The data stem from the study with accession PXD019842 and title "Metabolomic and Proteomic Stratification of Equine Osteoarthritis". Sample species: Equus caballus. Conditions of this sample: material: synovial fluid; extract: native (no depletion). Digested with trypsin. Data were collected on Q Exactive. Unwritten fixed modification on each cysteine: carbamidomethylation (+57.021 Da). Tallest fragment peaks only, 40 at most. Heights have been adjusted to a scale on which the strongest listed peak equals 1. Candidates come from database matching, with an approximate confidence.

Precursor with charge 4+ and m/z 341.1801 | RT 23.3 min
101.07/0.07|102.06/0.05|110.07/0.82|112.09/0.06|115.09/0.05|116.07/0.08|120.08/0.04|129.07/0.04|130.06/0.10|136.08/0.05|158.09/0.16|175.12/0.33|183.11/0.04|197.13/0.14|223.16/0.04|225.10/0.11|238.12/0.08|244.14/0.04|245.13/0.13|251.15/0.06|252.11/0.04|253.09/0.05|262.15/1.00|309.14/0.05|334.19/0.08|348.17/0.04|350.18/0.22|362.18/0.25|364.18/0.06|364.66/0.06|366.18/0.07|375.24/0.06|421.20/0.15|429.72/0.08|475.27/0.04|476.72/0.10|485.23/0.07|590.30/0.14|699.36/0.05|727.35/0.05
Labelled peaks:
- y1 +R, 175.12
- y2 +S, 262.15
- y3 +I, 375.24
- y1-NH3, 158.09
- y2-H2O, 244.14
- y2-NH3, 245.13
- b3-H2O, 362.18
- b4-H2O, 475.27
- b5-H2O, 590.30
- b6-H2O, 727.35
- b6-H2O++, 364.18
- b7-H2O++, 421.20
- b8-H2O++, 485.23
- a1, 102.06
- internal-LH-CO, 223.16
- internal-DH-CO, 225.10
- internal-LH, 251.15
- internal-HN, 252.11
- internal-DH, 253.09
- internal-HLD, 366.18
- imm. Q, 101.07
- imm. H, 110.07
- imm. R-NH3, 112.09
Proposed sequence: ELHLDHNQISR
Confidence: very likely
Alternatives: none
Modified residues: none | Elemental formula: C57H92N20O19 | Monoisotopic mass: 1360.6848 Da | Precursor error: +4.8 ppm | Explained intensity: 75% | Cleavages seen: 3 of 10 | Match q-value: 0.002 | Protein: Fibromodulin (FMOD, A0A9L0QXV6) | Taxon: Equus caballus | Residues the ladder does not order: E1-Q8